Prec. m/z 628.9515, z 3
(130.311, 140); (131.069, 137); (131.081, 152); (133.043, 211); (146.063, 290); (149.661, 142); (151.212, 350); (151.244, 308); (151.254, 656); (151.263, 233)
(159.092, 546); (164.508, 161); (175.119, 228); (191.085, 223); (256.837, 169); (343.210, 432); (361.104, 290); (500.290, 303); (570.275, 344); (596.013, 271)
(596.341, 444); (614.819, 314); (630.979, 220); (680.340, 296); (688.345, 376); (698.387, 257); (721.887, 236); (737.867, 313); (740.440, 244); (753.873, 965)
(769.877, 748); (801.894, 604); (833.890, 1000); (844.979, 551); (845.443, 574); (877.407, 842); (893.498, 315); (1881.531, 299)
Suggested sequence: MSC(cam)FSRPSM(ox)SPTPLDR
Posterior probability: 90%
Error: -0.1 ppm; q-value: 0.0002; Protein match: Serine/arginine repetitive matrix protein 2 (SRRM2, Q9UQ35); Organism: Homo sapiens; Neutral mass: 1883.833 Da; Order not fixed by the main ion series: S5-S10, P11-T12, P13-D15
Fragment matches: 833.890 = y14++ | 753.873 = y13++ | 877.407 = y15++ | 801.894 = y14-CH4SO++ | 500.290 = y4 | 680.340 = y12++ | 361.104 = b3-H2O | 698.387 = y6 | 175.119 = y1 | 191.085 = a2 | 133.043 = imm C(cam)

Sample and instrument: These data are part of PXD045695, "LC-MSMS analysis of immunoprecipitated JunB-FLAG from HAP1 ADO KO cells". The origin of the sample is Homo sapiens. The study asks whether N-terminal cysteine proteins are acetylated by NatA or oxidised by the oxygen-sensing enzyme ADO. Here, FLAG-tagged JunB was immunoprecipitated from ADO knockout HAP1 cells treated with control siRNA or siRNA against NAA10 or NAA20, with two biological replicates each. The JunB N-terminal acetylation status was then determined by LC-MS/MS. Conditions of this sample: strain: HAP1; material: cells; genotype: ADO knockout, transfected with JUNB-FLAG plasmid; health: chronic myelogenous leukemia derived cell line; treatment: non-targeting control siRNA; dose: 25 nM siRNA; medium: IMDM; extract: JUNB-FLAG immunoprecipitation (Flag-Trap), Arg-C digest. The mass spectrometer used was Orbitrap Eclipse, with HCD as the fragmentation method.